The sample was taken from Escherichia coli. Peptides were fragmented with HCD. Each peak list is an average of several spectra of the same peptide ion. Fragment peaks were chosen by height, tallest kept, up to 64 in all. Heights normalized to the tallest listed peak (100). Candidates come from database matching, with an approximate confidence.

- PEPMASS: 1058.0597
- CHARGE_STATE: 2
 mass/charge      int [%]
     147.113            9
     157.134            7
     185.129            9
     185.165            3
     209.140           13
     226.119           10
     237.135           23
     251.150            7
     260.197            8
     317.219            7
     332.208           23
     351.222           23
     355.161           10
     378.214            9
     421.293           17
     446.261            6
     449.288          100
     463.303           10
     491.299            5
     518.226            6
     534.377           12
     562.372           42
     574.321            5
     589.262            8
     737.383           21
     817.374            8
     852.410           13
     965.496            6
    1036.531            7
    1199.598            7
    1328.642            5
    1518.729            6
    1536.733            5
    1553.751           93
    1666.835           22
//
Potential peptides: {"VLHVIPQEYAIDYQEGIK": 0.99}
Elemental formula: C98H151N23O29; Calculated mass: 2114.1048 Da; Cleavages seen: 13 of 17; Stretches of unproven order: V1-V4, P6-Q7
Peak assignments: {"y1": 147.113, "int(AI-CO)": 157.134, "int(AI)": 185.129, "a2": 185.165, "int(HV-CO)": 209.140, "int(PQ)": 226.119, "int(HV)": 237.135, "int(LH)": 251.150, "y2": 260.197, "y3": 317.219, "b3-H2O": 332.208, "int(PQE)": 355.161, "a4": 421.293, "y4": 446.261, "b4": 449.288, "int(LHVI)": 463.303, "int(PQEY)": 518.226, "a5": 534.377, "b5": 562.372, "y5": 574.321, "int(PQEYA)": 589.262, "y6": 737.383, "y7": 852.410, "y8": 965.496, "y9": 1036.531, "y10": 1199.598, "y11": 1328.642, "y13-NH3": 1536.733, "y13": 1553.751, "y14": 1666.835}